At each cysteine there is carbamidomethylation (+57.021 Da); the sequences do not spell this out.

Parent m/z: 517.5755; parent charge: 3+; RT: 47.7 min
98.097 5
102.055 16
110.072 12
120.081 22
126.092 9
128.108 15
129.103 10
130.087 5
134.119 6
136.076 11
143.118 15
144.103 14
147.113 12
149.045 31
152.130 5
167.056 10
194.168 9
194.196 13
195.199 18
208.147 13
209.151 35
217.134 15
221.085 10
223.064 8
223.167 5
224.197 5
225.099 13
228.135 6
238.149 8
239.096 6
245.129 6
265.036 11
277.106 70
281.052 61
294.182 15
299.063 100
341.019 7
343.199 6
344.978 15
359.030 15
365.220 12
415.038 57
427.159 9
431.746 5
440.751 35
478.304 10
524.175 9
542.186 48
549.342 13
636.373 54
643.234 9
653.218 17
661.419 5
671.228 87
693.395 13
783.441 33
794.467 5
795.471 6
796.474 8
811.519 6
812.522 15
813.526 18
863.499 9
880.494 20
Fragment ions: 147.11: y1 +K, 294.18: y2 +F, 365.22: y3 +A, 478.30: y4 +L, 549.34: y5 +A, 636.37: y6 +S, 783.44: y7 +F, 880.49: y8 +P, 440.75: y8^2, 225.10: b2 +HS, 427.16: b4 +SD, 542.19: b5 +D, 671.23: b6 +E, 129.10: y1-18, 130.09: y1-17, 431.75: y8-18^2, 524.18: b5-18, 653.22: b6-18, 643.23: a6, 343.20: internal SALA, 102.06: immonium E, 110.07: immonium H, 120.08: immonium F
First choice: HSSDDEPFSALAFK (99%)
Modified residues: none
Calculated mass: 1549.7049 Da
Share of listed intensity explained: 40%
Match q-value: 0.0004
Observed mass: 1549.705 Da
Residues whose order the peaks leave open: H1-S2, S3-D4

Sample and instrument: Recorded for this sample: organism: mouse cecal microbiota; treatment: 100% U-13C glucose labelling; medium: deoxygenated M9 medium with 0.3 g/L sodium thioglycolate; setting: anaerobic incubation. Digestion protease: trypsin. Recorded with HCD fragmentation (instrument: Orbitrap Fusion Lumos).